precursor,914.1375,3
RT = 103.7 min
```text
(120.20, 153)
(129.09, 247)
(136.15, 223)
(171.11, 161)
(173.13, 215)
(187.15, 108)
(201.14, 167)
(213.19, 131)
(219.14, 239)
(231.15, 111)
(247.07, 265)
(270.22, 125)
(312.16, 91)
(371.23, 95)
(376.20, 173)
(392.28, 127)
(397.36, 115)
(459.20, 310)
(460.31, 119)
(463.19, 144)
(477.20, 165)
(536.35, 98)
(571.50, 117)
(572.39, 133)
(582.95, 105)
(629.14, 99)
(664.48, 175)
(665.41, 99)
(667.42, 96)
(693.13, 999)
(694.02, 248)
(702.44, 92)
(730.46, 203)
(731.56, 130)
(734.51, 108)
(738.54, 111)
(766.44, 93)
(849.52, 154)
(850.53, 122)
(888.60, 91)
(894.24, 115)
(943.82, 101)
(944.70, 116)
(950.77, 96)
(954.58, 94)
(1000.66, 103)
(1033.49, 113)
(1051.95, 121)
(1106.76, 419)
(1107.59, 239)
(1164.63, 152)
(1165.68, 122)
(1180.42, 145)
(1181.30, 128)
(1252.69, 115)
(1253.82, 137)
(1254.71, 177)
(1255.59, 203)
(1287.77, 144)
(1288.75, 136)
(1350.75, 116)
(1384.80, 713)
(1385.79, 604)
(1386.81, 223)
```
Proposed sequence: DMETIGFAVYEVPPELVGQPAVHLK selected as M+1
Reliability: about even
Close rivals: DMETIGFAVYEVPPELVGQ(deam)PAVHLK, less likely
The 1 Da shift has two readings: isotope or deamidation.
Measured neutral mass: 2739.391 Da (M+1 peak)
Peak annotations, taking the likeliest candidate: 693.13 y13++ | 1384.80 y13+ | 1385.79 y13+ 13C | 459.20 b4-H2O+ | 247.07 b2+ | 129.09 y1-H2O+ | 219.14 a2+ | 136.15 Imm-Y | 664.48 y6+ | 376.20 b3+ | 477.20 b4+ | 849.52 y8+ | 120.20 Imm-F | 1287.77 y12+ | 1288.75 y12+ 13C | 460.31 b4-H2O+ 13C | 397.36 y3+ | 665.41 y6+ 13C | 766.44 b14-H2O++ or a7+ | 888.60 y16++

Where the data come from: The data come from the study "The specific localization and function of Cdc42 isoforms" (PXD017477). Source species: Homo sapiens. The sample: strain: HEK; material: cell lysate; extract: GFP-Trap immunoprecipitation, on-bead trypsin/LysC digest; time: 2 days after transfection. Protein digestion was performed with trypsin. Instrument: Orbitrap Fusion; fragmentation: HCD. The fragment scans are low resolution (about ±0.5 m/z).